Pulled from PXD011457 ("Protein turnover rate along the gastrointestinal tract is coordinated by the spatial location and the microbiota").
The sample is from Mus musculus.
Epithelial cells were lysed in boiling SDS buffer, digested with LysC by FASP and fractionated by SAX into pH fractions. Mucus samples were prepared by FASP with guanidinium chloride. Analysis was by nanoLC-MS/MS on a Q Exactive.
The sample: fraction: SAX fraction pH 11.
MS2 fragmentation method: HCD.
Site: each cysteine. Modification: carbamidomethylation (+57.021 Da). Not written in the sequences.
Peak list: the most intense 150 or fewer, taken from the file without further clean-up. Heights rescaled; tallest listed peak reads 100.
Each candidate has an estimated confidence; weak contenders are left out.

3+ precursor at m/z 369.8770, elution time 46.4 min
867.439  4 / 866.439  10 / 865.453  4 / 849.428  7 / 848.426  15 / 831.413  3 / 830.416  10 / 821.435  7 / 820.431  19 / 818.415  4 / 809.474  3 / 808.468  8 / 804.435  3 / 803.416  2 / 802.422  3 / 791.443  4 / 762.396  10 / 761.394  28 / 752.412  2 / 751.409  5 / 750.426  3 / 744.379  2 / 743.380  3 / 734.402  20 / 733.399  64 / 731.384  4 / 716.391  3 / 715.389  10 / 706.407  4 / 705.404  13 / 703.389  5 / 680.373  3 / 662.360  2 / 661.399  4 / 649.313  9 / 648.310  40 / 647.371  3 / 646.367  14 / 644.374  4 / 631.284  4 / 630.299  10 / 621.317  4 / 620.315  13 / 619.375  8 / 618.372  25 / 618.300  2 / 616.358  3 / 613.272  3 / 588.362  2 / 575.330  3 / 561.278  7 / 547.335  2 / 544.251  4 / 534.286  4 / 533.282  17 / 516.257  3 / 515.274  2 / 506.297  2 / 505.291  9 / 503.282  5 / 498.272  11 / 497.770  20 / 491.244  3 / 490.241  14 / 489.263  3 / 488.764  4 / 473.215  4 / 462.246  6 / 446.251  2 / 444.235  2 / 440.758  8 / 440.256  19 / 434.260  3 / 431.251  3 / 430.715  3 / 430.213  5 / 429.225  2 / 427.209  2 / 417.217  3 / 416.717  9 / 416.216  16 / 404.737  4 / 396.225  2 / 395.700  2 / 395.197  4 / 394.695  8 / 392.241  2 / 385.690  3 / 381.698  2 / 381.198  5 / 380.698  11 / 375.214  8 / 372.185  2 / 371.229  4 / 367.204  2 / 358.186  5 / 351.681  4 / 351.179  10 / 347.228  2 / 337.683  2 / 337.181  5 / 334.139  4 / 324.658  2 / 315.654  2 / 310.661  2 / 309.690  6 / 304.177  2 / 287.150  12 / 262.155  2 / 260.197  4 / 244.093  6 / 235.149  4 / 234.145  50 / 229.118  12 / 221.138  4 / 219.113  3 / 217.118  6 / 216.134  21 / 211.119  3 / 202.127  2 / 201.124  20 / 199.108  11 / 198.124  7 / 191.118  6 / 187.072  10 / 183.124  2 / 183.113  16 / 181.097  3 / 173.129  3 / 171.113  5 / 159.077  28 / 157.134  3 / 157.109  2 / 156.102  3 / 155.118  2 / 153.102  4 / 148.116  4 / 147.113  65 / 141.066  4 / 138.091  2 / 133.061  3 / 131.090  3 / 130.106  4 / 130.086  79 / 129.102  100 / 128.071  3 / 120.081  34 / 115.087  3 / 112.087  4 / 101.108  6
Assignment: IDAFRASLSK (0.99)
Modifications: none; Monoisotopic mass: 1106.6084 Da; Precursor error: +0.7 ppm; Matched intensity: 52%; Bond coverage: 8 of 9; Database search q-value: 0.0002; Taxon: Mus musculus; Measured neutral mass: 1106.609 Da; Stretches of unproven order: R5-A6
Fragment annotation: 101.108 is immonium K, 112.087 is immonium R-NH3, 120.081 is immonium F, 129.102 is y1-H2O, 130.086 is y1-NH3, 130.106 is y1-H2O+i, 131.090 is y1-NH3+i, 147.113 is y1, 148.116 is y1+i, 201.124 is a2, 202.127 is a2+i, 216.134 is y2-H2O, 217.118 is y2-NH3, 229.118 is b2, 234.145 is y2, 235.149 is y2+i, 334.139 is DAF internal, 347.228 is y3, 375.214 is AFR internal, 396.225 is y7-NH3(2+), 404.737 is y7(2+), 429.225 is b8-NH3(2+), 431.251 is y8-H2O(2+), 434.260 is y4, 440.256 is y8(2+), 440.758 is y8(2+)+i, 446.251 is AFRA internal, 462.246 is FRAS internal, 488.764 is y9-H2O(2+), 489.263 is y9-H2O(2+)+i, 490.241 is DAFR internal, 491.244 is DAFR internal+i, 497.770 is y9(2+), 498.272 is y9(2+)+i, 644.374 is y6-NH3, 661.399 is y6, 733.399 is a7, 734.402 is a7+i, 743.380 is b7-H2O, 744.379 is b7-H2O+i, 761.394 is b7, 762.396 is b7+i, 791.443 is y7-NH3, 808.468 is y7, 809.474 is y7+i